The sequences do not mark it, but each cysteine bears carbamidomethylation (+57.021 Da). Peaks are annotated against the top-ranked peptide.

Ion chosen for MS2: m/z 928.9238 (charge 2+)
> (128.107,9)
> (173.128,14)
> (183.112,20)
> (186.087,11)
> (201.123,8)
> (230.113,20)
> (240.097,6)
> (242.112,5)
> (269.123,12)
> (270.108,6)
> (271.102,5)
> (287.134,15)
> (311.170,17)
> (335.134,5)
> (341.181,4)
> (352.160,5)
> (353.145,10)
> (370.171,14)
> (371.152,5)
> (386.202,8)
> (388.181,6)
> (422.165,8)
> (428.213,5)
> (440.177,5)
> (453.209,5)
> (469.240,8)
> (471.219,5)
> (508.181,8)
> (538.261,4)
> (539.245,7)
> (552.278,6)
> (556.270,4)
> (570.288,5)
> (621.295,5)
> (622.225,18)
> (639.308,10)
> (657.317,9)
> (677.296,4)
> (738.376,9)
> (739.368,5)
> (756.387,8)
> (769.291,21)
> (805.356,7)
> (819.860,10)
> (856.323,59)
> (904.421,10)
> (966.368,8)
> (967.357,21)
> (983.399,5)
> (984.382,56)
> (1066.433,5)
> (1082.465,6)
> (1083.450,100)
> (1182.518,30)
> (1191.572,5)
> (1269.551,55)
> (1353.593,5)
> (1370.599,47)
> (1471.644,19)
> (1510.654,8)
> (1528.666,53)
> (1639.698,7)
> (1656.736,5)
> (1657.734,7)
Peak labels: 622.225 -> y5, 769.291 -> y6, 856.323 -> y7, 984.382 -> y8, 1083.450 -> y9, 1182.518 -> y10, 1269.551 -> y11, 1370.599 -> y12, 1471.644 -> y13, 1528.666 -> y14, 1656.736 -> y15, 201.123 -> b2, 386.202 -> b4, 966.368 -> y8-H2O, 967.357 -> y8-NH3, 1066.433 -> y9-NH3, 1510.654 -> y14-H2O, 1639.698 -> y15-NH3, 819.860 -> y15-H2O++, 183.112 -> b2-H2O, 311.170 -> b3-H2O, 469.240 -> b5-H2O, 570.288 -> b6-H2O, 657.317 -> b7-H2O, 756.387 -> b8-H2O, 173.128 -> a2, 186.087 -> internal QG, 230.113 -> internal TQ, 269.123 -> internal TQG-H2O, 287.134 -> internal TQG, 388.181 -> internal TQGT, 1657.734 -> y15 isotope
Rank 1: VTQGTTSVVQSFN[Deamidated]RGDC
Estimated confidence: more likely than not, 75%
Other possibilities: other (less likely, 25%)

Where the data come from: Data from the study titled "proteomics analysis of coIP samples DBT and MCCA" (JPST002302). Origin (species): Mus musculus. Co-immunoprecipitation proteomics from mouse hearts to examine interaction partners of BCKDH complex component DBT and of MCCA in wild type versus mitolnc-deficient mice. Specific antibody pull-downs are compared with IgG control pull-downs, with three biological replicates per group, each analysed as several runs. Recorded for this sample: treatment: anti-DBT antibody pull-down. Cleaved with trypsin. Measured on Q Exactive (HCD).